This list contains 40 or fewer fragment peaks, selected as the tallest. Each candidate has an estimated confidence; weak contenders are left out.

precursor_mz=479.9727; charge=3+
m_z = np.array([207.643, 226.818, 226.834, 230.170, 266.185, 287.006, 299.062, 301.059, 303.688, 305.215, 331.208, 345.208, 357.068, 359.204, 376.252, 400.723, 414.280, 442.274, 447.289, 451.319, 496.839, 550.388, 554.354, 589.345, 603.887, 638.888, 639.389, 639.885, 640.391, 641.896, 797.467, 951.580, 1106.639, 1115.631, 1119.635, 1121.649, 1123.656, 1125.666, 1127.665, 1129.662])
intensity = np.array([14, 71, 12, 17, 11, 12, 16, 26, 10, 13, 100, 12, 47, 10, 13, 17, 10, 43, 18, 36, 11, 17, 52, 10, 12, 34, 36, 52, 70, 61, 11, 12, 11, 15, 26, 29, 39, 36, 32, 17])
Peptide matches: {"[+304.2071]-AAIK[+304.2071]DVGR": "more likely than not", "[+304.2071]-AALK[+304.2071]DVGR": "less likely"}
Mass alone cannot separate the I and L versions.
What each peak is (best match): 305.215: whole tag | 331.208: y3 | 376.252: b1 | 447.289: b2 | 496.839: b4^2 | 554.354: b5^2 | 603.887: b6^2

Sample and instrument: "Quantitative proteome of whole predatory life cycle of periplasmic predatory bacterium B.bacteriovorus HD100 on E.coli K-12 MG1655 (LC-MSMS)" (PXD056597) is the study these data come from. Sample origin: Bdellovibrio bacteriovorus HD100. Conditions of this sample: strain: HD100 and K-12 MG1655; material: cell pellet; genotype: wild type; medium: Ca/HEPES buffer. The proteins had been digested by trypsin. Mass spectrometer: Orbitrap Fusion Lumos.